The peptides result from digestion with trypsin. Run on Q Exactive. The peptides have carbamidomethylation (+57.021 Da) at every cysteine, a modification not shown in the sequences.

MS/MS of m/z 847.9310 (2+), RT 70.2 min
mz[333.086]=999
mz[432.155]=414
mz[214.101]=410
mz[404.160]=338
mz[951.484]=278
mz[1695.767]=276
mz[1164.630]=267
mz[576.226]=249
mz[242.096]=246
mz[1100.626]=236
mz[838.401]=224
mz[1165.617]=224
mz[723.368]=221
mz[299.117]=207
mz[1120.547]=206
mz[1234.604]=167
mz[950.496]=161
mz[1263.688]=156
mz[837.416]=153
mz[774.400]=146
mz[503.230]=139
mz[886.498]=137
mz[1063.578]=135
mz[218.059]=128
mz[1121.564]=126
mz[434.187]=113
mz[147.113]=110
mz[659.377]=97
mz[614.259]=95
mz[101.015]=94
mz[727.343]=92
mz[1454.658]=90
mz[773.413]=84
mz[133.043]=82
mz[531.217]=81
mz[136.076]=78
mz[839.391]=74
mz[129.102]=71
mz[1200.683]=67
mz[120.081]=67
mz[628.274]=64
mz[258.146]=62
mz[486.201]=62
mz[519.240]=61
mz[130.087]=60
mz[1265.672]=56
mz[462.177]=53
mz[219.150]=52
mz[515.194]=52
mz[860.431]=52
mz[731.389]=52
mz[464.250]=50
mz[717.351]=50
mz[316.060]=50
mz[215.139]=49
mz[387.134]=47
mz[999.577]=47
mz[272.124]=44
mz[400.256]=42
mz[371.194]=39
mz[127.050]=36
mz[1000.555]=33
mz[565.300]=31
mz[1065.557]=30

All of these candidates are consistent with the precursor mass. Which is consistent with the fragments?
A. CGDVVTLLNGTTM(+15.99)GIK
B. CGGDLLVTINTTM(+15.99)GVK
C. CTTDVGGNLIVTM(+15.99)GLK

A
Compare the matched b and y ions: 13 for A, 2 for B and 3 for C.

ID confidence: 90%
Annotated peaks:
y1 147.113
y4 464.250
y5 565.300
y7 723.368
y8 837.416
y9 950.496
y10 1063.578
y11 1164.630
y12 1263.688
b2 218.059
b3 333.086
b4 432.155
b5 531.217
y1-H2O 129.102
y1-NH3 130.087
y4-CH4SO 400.256
y8-CH4SO 773.413
y9-CH4SO 886.498
y10-CH4SO 999.577
y11-CH4SO 1100.626
b6-H2O 614.259
b7-H2O 727.343
a1 133.043
a4 404.160
a5 503.230
internal GDV 272.124
internal GDVV 371.194